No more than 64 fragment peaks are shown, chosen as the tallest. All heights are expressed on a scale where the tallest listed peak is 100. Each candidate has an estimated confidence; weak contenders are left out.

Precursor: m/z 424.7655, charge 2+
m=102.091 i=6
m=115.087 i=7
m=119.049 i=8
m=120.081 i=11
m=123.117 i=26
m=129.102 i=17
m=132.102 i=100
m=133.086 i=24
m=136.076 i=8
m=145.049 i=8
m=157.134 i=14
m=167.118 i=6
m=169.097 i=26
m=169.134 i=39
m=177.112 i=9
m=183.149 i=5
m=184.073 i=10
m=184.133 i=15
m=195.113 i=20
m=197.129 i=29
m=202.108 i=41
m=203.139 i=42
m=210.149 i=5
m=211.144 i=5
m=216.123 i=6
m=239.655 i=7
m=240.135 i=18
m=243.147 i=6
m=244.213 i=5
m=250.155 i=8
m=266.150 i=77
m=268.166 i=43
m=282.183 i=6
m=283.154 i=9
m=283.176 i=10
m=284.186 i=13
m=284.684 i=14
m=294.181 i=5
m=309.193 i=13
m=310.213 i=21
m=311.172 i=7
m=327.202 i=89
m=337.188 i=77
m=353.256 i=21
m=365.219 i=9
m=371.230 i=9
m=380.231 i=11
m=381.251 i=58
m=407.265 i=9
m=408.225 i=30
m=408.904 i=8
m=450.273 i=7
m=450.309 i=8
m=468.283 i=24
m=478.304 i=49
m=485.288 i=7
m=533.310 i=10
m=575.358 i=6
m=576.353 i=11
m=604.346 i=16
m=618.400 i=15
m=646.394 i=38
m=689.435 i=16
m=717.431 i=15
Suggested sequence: APVLPPAAL
Conf.: low
Not ruled out: PLVAPPAAL, low
Measured neutral mass: 847.516 Da
Peak annotations, taking the likeliest candidate:
132.102: y1
169.097: b2
203.139: y2
240.135: internal PAA
250.155: b3-H2O
266.150: internal PPA
268.166: b3
310.213: internal PVL
337.188: internal PPAA
353.256: a4
371.230: y4
381.251: b4
407.265: internal PVLP
450.309: a5
468.283: y5
478.304: b5
575.358: b6
618.400: a7
646.394: b7
689.435: a8
717.431: b8

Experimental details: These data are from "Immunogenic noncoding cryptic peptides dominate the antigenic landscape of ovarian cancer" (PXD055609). The sample originates from Homo sapiens. Conditions of this sample: clinical group: metastatic ovarian cancer; extract: HLA class I immunopeptidome. There was no protease digestion in this experiment. Fragmentation by HCD; spectra measured on Orbitrap Eclipse.